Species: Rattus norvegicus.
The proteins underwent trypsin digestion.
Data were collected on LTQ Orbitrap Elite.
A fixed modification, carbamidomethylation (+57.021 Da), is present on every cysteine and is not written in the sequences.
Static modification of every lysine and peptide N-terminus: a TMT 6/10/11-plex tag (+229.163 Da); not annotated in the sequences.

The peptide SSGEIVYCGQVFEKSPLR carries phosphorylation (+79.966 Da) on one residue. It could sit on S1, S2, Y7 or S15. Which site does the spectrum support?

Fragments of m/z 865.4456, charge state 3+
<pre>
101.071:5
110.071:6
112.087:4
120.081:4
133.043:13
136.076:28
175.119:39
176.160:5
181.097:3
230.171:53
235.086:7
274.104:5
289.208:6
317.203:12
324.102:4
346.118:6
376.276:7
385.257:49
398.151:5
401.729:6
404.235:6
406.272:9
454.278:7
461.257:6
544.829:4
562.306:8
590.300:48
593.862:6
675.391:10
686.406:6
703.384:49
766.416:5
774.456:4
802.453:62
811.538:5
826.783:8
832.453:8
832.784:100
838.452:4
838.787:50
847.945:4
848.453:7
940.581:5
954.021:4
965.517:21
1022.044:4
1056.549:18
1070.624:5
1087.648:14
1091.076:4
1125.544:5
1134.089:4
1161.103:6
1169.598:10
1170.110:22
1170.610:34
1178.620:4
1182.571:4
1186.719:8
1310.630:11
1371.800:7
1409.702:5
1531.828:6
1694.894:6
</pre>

Judged by b7 at 965.517, b8 at 1125.544 and b10 at 1310.630, the fit is to S15 and not to Y7. Evidence: b4 at 590.300, b5 at 703.384 and b6 at 802.453. Fits S15. Does not fit S2. Agreement with b4 at 590.300, b5 at 703.384 and b6 at 802.453 is found for S15 but not for S1. SSGEIVYCGQVFEKS[Phospho]PLR, modified at S15.

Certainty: confident
Peak labels: {"prec-H3PO4+++": 832.78, "b6": 802.45, "cleaved tag": 230.17, "b5": 703.38, "y3": 385.26, "b4": 590.30, "y1": 175.12, "Imm-Y": 136.08, "b7": 965.52, "b15-H3PO4++": 1056.55, "y7-H3PO4": 1087.65, "Imm-C(cam)": 133.04, "b1": 317.20, "b10": 1310.63, "a5": 675.39, "y5-H3PO4++": 406.27, "a4": 562.31, "y8-H3PO4": 1186.72, "y10-H3PO4": 1371.80, "y4-H3PO4": 454.28, "y12-H3PO4": 1694.89, "int. CGQ": 346.12, "y8-H3PO4++": 593.86, "a1": 289.21, "y10-H3PO4++": 686.41, "b3": 461.26, "y11-H3PO4": 1531.83, "b2": 404.24, "y5-H3PO4": 811.54, "Imm-Q": 101.07, "b8": 1125.54, "int. SGE": 274.10, "b11": 1409.70, "y11-H3PO4++": 766.42, "y6-H3PO4": 940.58, "Imm-F": 120.08, "a6": 774.46, "int. YC": 324.10, "b9": 1182.57, "y14-H3PO4++": 954.02, "Imm-R-NH3": 112.09, "b14++": 1022.04, "y12-H3PO4++": 847.95}